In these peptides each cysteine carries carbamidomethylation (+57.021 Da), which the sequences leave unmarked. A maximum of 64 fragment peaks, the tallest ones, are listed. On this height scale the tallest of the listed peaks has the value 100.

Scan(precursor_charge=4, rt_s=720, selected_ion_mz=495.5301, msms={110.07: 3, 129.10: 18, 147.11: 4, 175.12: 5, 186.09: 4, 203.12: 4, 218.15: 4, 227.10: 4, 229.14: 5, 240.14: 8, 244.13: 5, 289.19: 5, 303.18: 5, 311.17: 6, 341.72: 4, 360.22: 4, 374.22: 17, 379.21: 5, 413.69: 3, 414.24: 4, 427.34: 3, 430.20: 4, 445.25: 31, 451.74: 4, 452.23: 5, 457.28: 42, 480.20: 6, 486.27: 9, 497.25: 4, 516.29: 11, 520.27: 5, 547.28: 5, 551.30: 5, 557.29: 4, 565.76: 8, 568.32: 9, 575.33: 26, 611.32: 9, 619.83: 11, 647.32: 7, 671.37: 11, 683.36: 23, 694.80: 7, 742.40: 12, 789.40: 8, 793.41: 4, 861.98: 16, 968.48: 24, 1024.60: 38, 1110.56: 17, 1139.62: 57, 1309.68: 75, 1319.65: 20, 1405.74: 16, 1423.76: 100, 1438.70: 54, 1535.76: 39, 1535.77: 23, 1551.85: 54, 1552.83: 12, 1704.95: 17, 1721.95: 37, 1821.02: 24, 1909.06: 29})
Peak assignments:
147.11: y1
218.15: y2
289.19: y3
360.22: y4
457.28: y5
229.14: y5++
341.72: y7++
1024.60: y10
1423.76: y14
1551.85: y15
1721.95: y17
1821.02: y18
671.37: b7
742.40: b8
129.10: y1-H2O
1405.74: y14-H2O
1704.95: y17-NH3
240.14: b3-H2O
244.13: int. SVG
311.17: int. PAAA
Rank 1: ASVGLKDAVNGREPKPAAAK, 99%
Modifications: none; Monoisotopic mass: 1978.0960 Da; Mass error: -2.4 ppm; Share of listed intensity explained: 40%; Cleavages seen: 13 of 19; Order taken from the database: A1-S2, G4-L5, V9-N10, G11-E13, P14-K15

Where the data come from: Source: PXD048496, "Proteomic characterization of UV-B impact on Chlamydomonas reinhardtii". In terms of species, the sample is from Chlamydomonas reinhardtii. The study examines how UV-B exposure changes the proteome of the green alga Chlamydomonas reinhardtii, with attention to photoprotection and light-harvesting complex proteins. Cells were exposed to UV-B or kept under a UV-B-blocking filter, both under dim white light, for 16 h, in three biological replicates each. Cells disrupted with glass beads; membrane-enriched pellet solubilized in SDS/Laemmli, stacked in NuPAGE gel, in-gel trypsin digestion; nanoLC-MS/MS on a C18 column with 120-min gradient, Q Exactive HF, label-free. Experimental condition: material: cells, membrane-enriched pellet; treatment: UV-B; time: 16 h; medium: High Salt Medium. Digested with trypsin. What were the spectra measured on? Q Exactive HF.